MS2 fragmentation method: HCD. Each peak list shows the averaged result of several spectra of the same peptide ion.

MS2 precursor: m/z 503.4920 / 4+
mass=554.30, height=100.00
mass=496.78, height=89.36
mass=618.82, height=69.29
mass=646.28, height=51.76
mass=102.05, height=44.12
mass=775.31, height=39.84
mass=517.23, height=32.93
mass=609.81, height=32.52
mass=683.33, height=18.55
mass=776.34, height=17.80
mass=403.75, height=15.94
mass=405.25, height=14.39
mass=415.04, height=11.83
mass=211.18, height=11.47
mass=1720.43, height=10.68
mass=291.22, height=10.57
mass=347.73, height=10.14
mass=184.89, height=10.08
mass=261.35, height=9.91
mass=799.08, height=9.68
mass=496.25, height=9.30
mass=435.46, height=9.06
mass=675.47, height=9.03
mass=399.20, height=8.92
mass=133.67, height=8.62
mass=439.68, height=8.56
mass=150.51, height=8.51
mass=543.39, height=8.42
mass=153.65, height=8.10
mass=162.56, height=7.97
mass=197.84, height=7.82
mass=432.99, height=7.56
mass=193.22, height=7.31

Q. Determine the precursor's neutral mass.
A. By the relation M = (m/z − 1.00728) × 4, M is 2009.939 Da.

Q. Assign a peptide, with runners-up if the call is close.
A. [iTRAQ4plex]-EQDEEEDGEK[iTRAQ4plex]ENK[iTRAQ4plex]
ID confidence: 99%

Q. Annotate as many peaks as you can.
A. Imm-E = 102.05, y1 = 291.22, y4^2+ = 403.75, y2 = 405.25, y6^2+ = 496.78, b3 = 517.23, y7^2+ = 554.30, y8-H2O^2+ = 609.81, y8^2+ = 618.82, b4 = 646.28, y9^2+ = 683.33, b5 = 775.31

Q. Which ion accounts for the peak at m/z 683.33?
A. The peak at m/z 683.33 belongs to y9^2+, i.e. the last 9 residues (EEDGEKENK), charge 2+.

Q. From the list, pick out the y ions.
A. y1, y2, y4, y6, y7, y8 and y9.

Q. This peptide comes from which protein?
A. Surface protein P113 (P113, Q8ILP3), residues 856 to 868.